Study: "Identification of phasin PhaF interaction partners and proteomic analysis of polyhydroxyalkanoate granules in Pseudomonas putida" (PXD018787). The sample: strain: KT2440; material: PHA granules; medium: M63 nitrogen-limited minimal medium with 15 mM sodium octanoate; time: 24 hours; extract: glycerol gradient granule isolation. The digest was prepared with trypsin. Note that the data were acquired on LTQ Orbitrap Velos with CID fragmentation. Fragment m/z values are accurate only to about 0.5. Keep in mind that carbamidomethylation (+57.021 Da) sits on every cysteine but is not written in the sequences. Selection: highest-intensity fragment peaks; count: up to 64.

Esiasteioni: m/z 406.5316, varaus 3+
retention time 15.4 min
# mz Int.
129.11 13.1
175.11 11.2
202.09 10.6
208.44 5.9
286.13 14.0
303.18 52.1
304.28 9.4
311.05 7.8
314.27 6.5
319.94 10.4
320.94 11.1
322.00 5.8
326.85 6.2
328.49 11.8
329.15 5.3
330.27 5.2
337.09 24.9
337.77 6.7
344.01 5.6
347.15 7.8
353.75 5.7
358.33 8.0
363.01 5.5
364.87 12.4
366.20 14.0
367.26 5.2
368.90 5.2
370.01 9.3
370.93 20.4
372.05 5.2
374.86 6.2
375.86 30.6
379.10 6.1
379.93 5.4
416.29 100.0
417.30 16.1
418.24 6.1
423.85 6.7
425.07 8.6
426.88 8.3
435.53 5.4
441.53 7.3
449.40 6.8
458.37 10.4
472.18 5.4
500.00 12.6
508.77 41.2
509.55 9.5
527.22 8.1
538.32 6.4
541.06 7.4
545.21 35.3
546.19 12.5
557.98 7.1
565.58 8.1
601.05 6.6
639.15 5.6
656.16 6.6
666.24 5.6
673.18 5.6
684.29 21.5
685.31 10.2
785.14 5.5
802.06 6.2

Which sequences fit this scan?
{"SNKNNDELQR": "confident, 99%"}

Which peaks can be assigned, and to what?
175.11 is y(1), 202.09 is b(2), 286.13 is y(2)-NH3, 303.18 is y(2), 337.09 is b(6)^2, 416.29 is y(3), 417.30 is y(3) 13C, 458.37 is b(8)^2, 508.77 is y(8)^2, 527.22 is y(4)-H2O, 545.21 is y(4), 546.19 is y(4) 13C